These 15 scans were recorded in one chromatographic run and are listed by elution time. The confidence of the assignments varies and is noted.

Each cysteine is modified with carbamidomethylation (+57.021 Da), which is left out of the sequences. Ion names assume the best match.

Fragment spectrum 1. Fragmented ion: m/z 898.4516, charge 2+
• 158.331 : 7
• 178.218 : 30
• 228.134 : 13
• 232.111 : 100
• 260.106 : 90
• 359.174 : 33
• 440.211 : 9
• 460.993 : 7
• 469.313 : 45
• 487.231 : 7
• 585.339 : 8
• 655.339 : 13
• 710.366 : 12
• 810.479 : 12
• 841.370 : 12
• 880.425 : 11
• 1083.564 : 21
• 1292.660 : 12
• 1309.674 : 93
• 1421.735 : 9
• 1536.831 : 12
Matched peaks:
469.313	y4
810.479	y7
1309.674	y12
655.339	y12²⁺
260.106	b2
359.174	b3
487.231	b4
1292.660	y12-NH3
710.366	y13-H2O²⁺
232.111	a2
228.134	internal VQ
Candidate: CVVQPETGDLNNPPKK
Estimated probability: 90%
Matched intensity: 77%
Protein match: Inositol 1,4,5-trisphosphate-gated calcium channel ITPR1 (ITPR1, Q14643)
Order not shown by the fragments: C1-V2, P5-D9, L10-N12, P13-K16

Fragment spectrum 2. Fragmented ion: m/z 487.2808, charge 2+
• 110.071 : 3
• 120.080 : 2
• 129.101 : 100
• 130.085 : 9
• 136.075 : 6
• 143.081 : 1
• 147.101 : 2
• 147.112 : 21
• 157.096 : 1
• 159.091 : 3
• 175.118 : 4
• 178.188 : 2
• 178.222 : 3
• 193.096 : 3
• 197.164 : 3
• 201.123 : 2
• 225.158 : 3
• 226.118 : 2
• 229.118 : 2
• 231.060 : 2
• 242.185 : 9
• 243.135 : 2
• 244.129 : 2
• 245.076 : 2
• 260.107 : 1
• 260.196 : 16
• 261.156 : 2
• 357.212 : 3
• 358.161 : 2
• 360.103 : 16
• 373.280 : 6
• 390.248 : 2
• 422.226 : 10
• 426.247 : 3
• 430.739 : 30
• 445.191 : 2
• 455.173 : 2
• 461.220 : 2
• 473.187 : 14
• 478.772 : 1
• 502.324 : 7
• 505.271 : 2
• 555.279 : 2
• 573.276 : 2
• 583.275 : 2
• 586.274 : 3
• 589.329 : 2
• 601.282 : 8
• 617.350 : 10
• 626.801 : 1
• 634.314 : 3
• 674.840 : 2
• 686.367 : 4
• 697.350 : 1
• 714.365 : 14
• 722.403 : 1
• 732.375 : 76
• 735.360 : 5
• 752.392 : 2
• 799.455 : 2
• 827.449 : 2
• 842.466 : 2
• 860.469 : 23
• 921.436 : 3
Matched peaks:
147.112	y1
260.196	y2
373.280	y3
502.324	y4
617.350	y5
732.375	y6
860.469	y7
430.739	y7²⁺
242.185	b2
357.212	b3
601.282	b5
714.365	b6
827.449	b7
129.101	y1-H2O
130.085	y1-NH3
842.466	y7-H2O
422.226	y7-NH3²⁺
225.158	b2-NH3
583.275	b5-H2O
686.367	a6
799.455	a7
478.772	p-NH3²⁺
231.060	internal DD
243.135	internal EI
244.129	internal KD
245.076	internal DE
358.161	internal DEI
360.103	internal DDE
473.187	internal DDEI
Candidate: LKDDEILK
Estimated probability: 99%
Matched intensity: 83%
Protein match: Protein sel-1 homolog 3 (SEL1L3, Q68CR1)
Order not shown by the fragments: none

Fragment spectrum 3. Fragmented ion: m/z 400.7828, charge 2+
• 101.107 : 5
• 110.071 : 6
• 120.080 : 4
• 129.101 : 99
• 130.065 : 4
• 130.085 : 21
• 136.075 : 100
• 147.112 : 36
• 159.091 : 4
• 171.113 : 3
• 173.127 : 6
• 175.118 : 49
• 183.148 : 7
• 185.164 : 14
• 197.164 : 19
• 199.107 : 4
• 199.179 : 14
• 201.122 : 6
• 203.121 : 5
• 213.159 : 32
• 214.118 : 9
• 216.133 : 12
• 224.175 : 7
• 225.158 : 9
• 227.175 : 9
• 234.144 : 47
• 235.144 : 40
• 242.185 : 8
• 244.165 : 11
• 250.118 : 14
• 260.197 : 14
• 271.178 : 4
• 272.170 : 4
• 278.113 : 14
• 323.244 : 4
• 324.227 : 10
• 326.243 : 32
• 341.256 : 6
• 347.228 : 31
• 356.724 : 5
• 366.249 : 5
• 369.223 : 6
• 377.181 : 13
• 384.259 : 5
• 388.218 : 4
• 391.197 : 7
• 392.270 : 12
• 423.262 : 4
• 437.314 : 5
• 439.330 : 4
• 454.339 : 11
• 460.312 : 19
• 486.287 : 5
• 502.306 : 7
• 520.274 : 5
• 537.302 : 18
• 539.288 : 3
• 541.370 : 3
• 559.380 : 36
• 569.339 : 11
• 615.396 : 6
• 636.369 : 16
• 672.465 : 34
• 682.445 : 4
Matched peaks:
147.112	y1
234.144	y2
347.228	y3
460.312	y4
559.380	y5
672.465	y6
242.185	b2
341.256	b3
454.339	b4
129.101	y1-H2O
130.085	y1-NH3
216.133	y2-H2O
541.370	y5-H2O
224.175	b2-H2O
225.158	b2-NH3
323.244	b3-H2O
324.227	b3-NH3
437.314	b4-NH3
101.107	a1
392.270	p-NH3²⁺
326.243	internal LVI
439.330	internal LVII
Candidate: KLVIISK
Estimated probability: 99%
Matched intensity: 46%
Protein match: Sodium/iodide cotransporter (SLC5A5, Q92911)
Order not shown by the fragments: none

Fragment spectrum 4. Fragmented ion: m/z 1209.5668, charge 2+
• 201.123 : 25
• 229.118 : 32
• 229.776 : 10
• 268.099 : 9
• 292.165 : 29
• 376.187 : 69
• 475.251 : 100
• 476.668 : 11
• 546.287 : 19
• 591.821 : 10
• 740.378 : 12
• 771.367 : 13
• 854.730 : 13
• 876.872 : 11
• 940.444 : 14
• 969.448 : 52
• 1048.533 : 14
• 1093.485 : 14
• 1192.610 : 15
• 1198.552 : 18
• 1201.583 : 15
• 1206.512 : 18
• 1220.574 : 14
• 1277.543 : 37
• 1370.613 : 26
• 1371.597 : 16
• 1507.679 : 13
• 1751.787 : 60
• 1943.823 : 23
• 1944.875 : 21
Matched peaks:
475.251	y5
546.287	y6
740.378	y8
1198.552	y12
1370.613	y14
1507.679	y15
1751.787	y17
940.444	y18²⁺
229.118	b2
376.187	b3
1048.533	b8
1220.574	b10
201.123	a2
292.165	internal YK
Candidate: DIFYKPFHGDIQCGGHAPGSSK
Estimated probability: 90%
Matched intensity: 61%
Protein match: Plexin-B2 (PLXNB2, O15031)
Order not shown by the fragments: D1-I2, P6-F7, G9-D10, I11-G14, G15-H16, P18-K22

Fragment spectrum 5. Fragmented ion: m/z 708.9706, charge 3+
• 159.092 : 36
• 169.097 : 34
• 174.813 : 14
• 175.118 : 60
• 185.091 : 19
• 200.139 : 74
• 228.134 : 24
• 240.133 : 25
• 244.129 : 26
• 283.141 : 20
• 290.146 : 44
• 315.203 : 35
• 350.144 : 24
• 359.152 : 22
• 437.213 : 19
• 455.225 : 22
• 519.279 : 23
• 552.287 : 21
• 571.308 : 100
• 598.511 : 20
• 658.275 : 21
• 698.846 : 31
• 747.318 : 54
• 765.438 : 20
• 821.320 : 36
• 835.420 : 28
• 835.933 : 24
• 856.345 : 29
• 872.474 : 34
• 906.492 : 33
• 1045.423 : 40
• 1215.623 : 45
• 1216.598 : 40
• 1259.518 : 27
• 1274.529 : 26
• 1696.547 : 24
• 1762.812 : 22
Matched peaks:
175.118	y1
290.146	y2
821.320	y7
1045.423	y9
1259.518	y11
747.318	y13²⁺
856.345	y15²⁺
228.134	b2
200.139	a2
350.144	internal PHD
159.092	W immonium
Candidate: NLWSMPHDVSHTEADDDR
Estimated probability: 90%
Matched intensity: 37%
Protein match: Melanoregulin (MREG, Q8N565)
Order not shown by the fragments: N1-L2, S4-M5, P6-H7, D8-V9, S10-H11, T12-D16

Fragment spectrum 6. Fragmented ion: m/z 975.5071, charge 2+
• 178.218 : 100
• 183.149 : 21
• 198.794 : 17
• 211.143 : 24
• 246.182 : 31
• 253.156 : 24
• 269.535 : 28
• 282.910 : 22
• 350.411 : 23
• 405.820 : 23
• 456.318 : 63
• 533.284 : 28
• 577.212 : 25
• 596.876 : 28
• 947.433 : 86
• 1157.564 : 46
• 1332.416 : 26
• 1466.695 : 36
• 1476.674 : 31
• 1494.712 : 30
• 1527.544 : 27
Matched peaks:
246.182	y2
456.318	y4
947.433	b9
1157.564	b11
1494.712	b14
1476.674	b14-H2O
Candidate: RSSQGATQMPLYSSPIVK
Estimated probability: 60%
Other candidates: something else (confidence 40%)

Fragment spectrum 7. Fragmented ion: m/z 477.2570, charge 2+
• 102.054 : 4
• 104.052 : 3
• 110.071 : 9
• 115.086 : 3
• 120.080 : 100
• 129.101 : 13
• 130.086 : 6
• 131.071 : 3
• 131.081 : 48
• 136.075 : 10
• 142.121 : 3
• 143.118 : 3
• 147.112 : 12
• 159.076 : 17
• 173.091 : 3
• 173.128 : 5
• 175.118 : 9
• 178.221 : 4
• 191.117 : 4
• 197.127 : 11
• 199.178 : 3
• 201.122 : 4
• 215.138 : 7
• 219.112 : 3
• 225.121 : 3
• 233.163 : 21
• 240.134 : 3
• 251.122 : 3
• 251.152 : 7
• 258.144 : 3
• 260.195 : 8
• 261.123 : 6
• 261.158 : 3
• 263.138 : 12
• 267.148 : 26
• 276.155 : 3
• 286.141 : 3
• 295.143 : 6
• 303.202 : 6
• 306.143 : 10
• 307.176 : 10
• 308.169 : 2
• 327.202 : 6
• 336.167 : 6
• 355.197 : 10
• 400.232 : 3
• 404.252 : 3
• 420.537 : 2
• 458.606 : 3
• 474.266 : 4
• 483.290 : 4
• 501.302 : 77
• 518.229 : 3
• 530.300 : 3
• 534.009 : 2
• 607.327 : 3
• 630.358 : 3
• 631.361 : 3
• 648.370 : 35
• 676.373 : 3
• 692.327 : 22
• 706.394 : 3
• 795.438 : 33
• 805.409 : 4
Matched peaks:
147.112	y1
303.202	y3
404.252	y4
501.302	y5
251.152	y5²⁺
648.370	y6
795.438	y7
159.076	b2
306.143	b3
129.101	y1-H2O
130.086	y1-NH3
483.290	y5-H2O
630.358	y6-H2O
131.081	a2
191.117	internal AF-CO
219.112	internal AF
240.134	internal TGV-H2O
258.144	internal TGV
267.148	internal FF-CO
295.143	internal FF
355.197	internal PTGV
120.080	F immonium
Candidate: SAFFPTGVK
Estimated probability: 99%
Matched intensity: 65%
Protein match: Interphotoreceptor matrix proteoglycan 1 (IMPG1, Q17R60)
Order not shown by the fragments: S1-A2, G7-V8

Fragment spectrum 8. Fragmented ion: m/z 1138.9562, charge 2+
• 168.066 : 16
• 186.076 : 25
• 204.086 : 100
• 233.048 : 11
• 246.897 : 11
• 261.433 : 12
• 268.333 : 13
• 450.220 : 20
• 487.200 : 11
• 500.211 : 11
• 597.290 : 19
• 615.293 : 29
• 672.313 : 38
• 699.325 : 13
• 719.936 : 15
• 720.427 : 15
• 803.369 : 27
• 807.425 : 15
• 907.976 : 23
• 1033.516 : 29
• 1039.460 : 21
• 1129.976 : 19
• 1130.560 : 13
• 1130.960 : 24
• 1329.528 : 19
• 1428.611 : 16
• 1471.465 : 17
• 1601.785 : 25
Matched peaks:
450.220	y4
597.290	y5
807.425	y7
1329.528	y11
1428.611	y12
Candidate: EAGMYHCVCCDSPLFSSEK
Estimated probability: 90%
Matched intensity: 15%
Protein match: Methionine-R-sulfoxide reductase B2, mitochondrial (MSRB2, Q9Y3D2)
Order not shown by the fragments: E1-C7, C9-S12, P13-L14, S16-K19

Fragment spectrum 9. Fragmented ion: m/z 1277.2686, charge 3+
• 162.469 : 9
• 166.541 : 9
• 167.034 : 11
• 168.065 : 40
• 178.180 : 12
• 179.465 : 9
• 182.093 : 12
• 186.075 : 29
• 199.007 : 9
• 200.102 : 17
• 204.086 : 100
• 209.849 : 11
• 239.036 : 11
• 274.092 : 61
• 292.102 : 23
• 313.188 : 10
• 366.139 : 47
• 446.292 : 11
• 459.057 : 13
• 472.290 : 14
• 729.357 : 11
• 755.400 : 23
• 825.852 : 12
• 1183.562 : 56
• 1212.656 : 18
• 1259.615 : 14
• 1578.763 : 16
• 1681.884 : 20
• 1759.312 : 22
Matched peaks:
472.290	y4
755.400	y7
1183.562	y11
1578.763	y15
1759.312	y33²⁺
200.102	b2
313.188	b3
182.093	b2-H2O
Candidate: QAIPESEAEDQEREPPSATVSPGQIPESDPADLSPR
Estimated probability: 60%
Other candidates: something else (confidence 40%)

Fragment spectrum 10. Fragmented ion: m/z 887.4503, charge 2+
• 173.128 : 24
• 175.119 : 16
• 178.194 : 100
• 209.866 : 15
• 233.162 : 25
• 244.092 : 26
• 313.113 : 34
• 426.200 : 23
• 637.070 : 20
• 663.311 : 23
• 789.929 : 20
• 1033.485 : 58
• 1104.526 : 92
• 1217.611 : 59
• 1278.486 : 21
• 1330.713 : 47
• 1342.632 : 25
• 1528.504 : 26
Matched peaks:
175.119	y1
663.311	y6
1033.485	y9
1104.526	y10
1217.611	y11
1330.713	y12
244.092	b2
313.113	b3-H2O
426.200	b4-H2O
Candidate: NESILLAQEISNEASR
Estimated probability: 90%
Matched intensity: 58%
Protein match: Ubiquitin carboxyl-terminal hydrolase 9Y (USP9Y, O00507)
Order not shown by the fragments: N1-E2, S3-I4, Q8-I10, S11-S15

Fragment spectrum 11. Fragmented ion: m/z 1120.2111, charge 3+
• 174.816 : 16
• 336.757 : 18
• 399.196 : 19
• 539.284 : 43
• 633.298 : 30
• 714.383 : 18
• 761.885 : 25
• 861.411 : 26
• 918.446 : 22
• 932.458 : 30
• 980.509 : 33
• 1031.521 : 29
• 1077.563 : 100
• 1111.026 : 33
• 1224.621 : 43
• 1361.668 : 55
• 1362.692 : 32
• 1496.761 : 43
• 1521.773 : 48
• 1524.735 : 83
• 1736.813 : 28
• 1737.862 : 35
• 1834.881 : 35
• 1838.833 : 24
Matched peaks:
980.509	y9
1077.563	y10
539.284	y10²⁺
1224.621	y11
1521.773	y14
1737.862	y16
1834.881	y17
399.196	b3
861.411	b9
932.458	b10
1031.521	b11
1361.668	b15
1524.735	b16
1736.813	b18
633.298	b6-NH3
Candidate: [+42.0106]-AERPGPPGGAVSATAYPDTPAEFPPHLQAGAMR
Estimated probability: 90%
Matched intensity: 73%
Protein match: Transmembrane protein 42 (TMEM42, Q69YG0)
Order not shown by the fragments: A1-R3, P4-G9, S12-A15, P20-E22, P25-R33

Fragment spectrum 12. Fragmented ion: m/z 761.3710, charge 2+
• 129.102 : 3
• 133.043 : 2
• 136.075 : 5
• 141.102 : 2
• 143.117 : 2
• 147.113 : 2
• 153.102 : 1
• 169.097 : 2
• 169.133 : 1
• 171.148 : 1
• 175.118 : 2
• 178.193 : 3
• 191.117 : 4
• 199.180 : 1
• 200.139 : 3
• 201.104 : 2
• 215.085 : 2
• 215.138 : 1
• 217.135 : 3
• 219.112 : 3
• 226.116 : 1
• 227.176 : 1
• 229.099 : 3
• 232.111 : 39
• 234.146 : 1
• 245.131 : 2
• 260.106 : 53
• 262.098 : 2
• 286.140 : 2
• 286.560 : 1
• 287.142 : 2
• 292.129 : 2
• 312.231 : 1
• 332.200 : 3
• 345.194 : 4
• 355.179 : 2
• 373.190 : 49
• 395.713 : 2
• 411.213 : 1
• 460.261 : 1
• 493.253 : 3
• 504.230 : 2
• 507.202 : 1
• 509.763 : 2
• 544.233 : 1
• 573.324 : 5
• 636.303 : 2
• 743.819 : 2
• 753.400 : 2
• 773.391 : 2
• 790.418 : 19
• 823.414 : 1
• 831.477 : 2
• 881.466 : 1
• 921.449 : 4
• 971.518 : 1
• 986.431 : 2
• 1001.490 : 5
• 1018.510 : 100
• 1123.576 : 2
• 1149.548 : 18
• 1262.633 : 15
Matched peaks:
175.118	y1
493.253	y4
790.418	y7
395.713	y7²⁺
1018.510	y9
509.763	y9²⁺
1149.548	y10
1262.633	y11
260.106	b2
373.190	b3
504.230	b4
773.391	y7-NH3
1001.490	y9-NH3
355.179	b3-H2O
133.043	a1
232.111	a2
345.194	a3
201.104	internal MP-CO
217.135	internal LM-CO
229.099	internal MP
245.131	internal LM
Candidate: CVLMPMPSLGFNR
Estimated probability: 99%
Matched intensity: 80%
Protein match: Protein YIPF4 (YIPF4, Q9BSR8)
Order not shown by the fragments: C1-V2, P5-M6, P7-L9, G10-N12

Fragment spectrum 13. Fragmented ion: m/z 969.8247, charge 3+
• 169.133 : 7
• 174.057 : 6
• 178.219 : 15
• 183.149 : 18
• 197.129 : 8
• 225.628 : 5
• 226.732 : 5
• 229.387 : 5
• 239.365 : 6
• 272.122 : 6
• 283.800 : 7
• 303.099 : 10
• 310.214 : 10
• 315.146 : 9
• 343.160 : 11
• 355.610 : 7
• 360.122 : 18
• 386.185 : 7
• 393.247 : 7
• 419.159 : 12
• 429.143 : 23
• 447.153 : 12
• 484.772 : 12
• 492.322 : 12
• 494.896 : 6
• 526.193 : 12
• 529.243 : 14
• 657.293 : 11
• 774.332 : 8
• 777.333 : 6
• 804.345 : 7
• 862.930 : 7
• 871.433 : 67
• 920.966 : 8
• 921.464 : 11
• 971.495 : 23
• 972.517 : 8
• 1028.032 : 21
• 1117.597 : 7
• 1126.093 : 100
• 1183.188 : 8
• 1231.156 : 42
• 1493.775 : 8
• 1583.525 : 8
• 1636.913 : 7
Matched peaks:
484.772	y10²⁺
871.433	y17²⁺
920.966	y18²⁺
971.495	y19²⁺
1028.032	y20²⁺
1126.093	y22²⁺
1231.156	y24²⁺
174.057	b1
303.099	b2
360.122	b3
447.153	b4
657.293	b6
429.143	b4-H2O
526.193	b5-H2O
419.159	a4
169.133	internal PV-CO
197.129	internal PV
310.214	internal IPV
921.464	y18²⁺ isotope
Candidate: [+42.0106]-MEGSPIPVLTVPTAPYEDQRPAGGGGLR
Estimated probability: 90%
Matched intensity: 66%
Protein match: Phosphoglucomutase-like protein 5 (PGM5, Q15124)
Order not shown by the fragments: P5-I6, P7-V8, P12-D18, Q19-R28

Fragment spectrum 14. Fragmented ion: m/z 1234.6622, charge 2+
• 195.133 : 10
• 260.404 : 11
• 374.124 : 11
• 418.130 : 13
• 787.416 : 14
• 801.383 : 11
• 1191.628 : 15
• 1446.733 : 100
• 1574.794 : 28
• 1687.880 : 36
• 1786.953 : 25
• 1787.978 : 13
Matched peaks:
787.416	y7
1191.628	y11
1446.733	y14
1574.794	y15
1687.880	y16
1786.953	y17
Candidate: VSEGPVLVLQPASGLSFPAMEALR
Estimated probability: 90%
Matched intensity: 76%
Protein match: Sodium-independent sulfate anion transporter (SLC26A11, Q86WA9)
Order not shown by the fragments: V1-L7, P11-S13, G14-F17, P18-R24

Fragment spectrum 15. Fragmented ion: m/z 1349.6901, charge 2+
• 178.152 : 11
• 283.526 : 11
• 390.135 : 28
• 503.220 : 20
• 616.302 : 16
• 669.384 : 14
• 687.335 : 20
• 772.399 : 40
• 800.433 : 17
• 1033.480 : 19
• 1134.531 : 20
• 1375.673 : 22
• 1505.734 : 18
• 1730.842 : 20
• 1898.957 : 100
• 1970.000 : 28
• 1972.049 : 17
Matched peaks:
772.399	y8
1033.480	y10
1134.531	y11
1375.673	y13
1898.957	y18
1970.000	y19
390.135	b3
503.220	b4
616.302	b5
800.433	b7
Candidate: MEELLLAPALLEQLTCTPGSGELGR
Estimated probability: 90%
Matched intensity: 74%
Protein match: ATP-binding cassette sub-family A member 2 (ABCA2, Q9BZC7)
Order not shown by the fragments: M1-E3, P8-E12, Q13-L14, C16-T17, P18-R25

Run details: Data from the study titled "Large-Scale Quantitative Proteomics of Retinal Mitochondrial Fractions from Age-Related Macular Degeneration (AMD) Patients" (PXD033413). Species of origin: Homo sapiens. Sample details: material: retinal pigment epithelium, organelle-enriched fraction; clinical group: early AMD (Minnesota Grading System stage 2). Digestion of the proteins employed trypsin. Acquisition was done on Orbitrap Fusion Lumos.